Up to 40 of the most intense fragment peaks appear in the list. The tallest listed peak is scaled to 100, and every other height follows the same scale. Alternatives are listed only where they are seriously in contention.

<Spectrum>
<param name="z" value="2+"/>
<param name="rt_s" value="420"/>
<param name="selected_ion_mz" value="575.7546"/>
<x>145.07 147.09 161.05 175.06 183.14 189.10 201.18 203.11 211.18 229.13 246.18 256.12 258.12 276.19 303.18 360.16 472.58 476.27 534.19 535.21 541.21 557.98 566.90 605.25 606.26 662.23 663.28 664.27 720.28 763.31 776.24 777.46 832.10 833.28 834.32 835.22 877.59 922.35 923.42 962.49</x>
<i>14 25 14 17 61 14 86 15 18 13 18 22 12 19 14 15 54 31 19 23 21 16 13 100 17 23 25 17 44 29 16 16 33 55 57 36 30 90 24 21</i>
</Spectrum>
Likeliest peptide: GSENGTPM(+15.99)DVK (confident)
Formula: C45H75N13O20S; Calculated mass: 1149.4972 Da; Share of listed intensity explained: 24%; Protein's organism: Homo sapiens; Stretches of unproven order: G1-S2, E3-N4, G5-T6, P7-D9
Ions assigned: b2+ 145.07, y1+ 147.09, y2-NH3+ 229.13, y2+ 246.18, b3-H2O+ 256.12, y5++ 303.18, a4+ 360.16, precursor-H2O++ 566.90, y5+ 605.25, y5+ isotope 606.26, y7+ 763.31

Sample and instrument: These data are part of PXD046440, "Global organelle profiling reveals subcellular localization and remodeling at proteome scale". The study's record names Homo sapiens and Human coronavirus OC43. The protease used was trypsin. The fragmentation method was HCD, and the measurements were made on Orbitrap Fusion Lumos. Fragment tolerance: 0.5 m/z.